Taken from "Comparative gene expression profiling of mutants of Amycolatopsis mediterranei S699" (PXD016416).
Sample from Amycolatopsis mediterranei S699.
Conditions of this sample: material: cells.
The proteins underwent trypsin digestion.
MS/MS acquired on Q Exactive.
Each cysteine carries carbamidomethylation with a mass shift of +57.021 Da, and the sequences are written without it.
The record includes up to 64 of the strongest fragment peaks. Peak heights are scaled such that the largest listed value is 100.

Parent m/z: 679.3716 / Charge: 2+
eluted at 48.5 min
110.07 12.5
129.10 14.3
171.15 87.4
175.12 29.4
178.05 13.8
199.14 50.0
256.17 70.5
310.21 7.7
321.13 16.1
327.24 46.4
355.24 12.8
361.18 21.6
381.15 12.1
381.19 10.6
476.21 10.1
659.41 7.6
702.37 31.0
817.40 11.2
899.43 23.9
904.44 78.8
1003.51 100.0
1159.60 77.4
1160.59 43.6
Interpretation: VVGVVSDLLDADR (very high)
Formula: C58H100N16O21
Monoisotopic mass: 1356.7249 Da
Species: Amycolatopsis mediterranei
Order not shown by the fragments: A11-D12
Fragment assignments:
171.15,a2
175.12,y1
199.14,b2
256.17,b3
327.24,a4
355.24,b4
361.18,y3
476.21,y4
702.37,y6
817.40,y7
904.44,y8
1003.51,y9
1159.60,y11